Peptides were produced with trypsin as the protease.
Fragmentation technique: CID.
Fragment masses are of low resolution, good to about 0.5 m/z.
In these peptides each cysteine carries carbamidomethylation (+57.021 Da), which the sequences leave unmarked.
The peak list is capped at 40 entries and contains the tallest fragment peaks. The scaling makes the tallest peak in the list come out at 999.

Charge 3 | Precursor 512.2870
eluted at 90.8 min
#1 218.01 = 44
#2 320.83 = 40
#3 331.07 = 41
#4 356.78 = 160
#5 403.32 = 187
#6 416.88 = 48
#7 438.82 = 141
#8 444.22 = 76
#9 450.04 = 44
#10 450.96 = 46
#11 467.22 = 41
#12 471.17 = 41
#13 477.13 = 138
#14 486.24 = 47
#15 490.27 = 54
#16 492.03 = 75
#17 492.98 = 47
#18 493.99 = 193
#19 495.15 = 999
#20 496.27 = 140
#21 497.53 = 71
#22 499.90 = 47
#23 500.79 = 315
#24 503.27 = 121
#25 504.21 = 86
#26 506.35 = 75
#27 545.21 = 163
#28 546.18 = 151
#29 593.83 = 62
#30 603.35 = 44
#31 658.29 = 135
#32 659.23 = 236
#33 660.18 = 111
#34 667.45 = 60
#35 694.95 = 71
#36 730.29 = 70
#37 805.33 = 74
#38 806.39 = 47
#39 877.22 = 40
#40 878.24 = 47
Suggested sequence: SNGADLTAFLTLLAK
Posterior probability: 0.99
Modifications: none
Theoretical neutral mass: 1533.8403 Da
Mass error: -0.7 ppm
Share of listed intensity explained: 38%
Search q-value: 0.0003
Neutral mass: 1533.839 Da
Stretches of unproven order: S1-N2, G3-A4, D5-T7
Peak assignments:
| m/z | ion |
|---|---|
| 218.01 | y2 |
| 331.07 | y3 |
| 356.78 | b8-H2O^2+ |
| 403.32 | y7^2+ |
| 438.82 | y8^2+ |
| 444.22 | y4 |
| 545.21 | y5 |
| 593.83 | b12-H2O^2+ |
| 603.35 | y11^2+ |
| 658.29 | y6 |
| 659.23 | b7 |
| 660.18 | b7 M+1 |
| 667.45 | y13^2+ |
| 694.95 | b14^2+ |
| 730.29 | b8 |
| 805.33 | y7 |
| 806.39 | y7 M+1 |
| 877.22 | b9 |